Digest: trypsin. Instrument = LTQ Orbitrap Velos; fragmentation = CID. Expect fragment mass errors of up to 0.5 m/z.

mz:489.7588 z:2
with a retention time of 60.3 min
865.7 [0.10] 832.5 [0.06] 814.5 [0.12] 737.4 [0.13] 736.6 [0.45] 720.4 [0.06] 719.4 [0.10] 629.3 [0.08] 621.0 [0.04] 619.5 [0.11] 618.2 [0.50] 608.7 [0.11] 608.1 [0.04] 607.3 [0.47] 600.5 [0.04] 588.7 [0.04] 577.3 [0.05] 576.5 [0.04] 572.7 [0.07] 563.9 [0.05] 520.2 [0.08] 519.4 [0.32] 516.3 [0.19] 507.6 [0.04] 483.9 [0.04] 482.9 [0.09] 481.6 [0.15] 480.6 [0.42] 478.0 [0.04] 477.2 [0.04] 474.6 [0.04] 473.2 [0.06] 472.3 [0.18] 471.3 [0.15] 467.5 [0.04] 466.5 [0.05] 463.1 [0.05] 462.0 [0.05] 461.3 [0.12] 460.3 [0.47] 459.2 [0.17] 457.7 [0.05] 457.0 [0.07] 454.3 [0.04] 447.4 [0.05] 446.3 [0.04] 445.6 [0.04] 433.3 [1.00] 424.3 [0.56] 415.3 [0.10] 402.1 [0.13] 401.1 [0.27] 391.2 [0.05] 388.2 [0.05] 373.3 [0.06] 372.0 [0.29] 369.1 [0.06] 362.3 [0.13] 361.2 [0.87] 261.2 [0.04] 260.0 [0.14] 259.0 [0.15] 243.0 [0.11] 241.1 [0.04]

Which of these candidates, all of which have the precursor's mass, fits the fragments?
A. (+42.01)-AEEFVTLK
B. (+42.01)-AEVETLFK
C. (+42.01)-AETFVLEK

Candidate A, (+42.01)-AEEFVTLK. A count of matched b and y ions gives 14 for A, 8 for B and 6 for C.

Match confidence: 99%
Assignments: 361.2 [y3] | 460.3 [y4] | 607.3 [y5] | 433.3 [y7++] | 243.0 [b2] | 372.0 [b3] | 618.2 [b5] | 832.5 [b7] | 719.4 [b6 or y6-NH3] | 480.6 [prec-H2O++] | 362.3 [y3 iso1] | 461.3 [y4 iso1]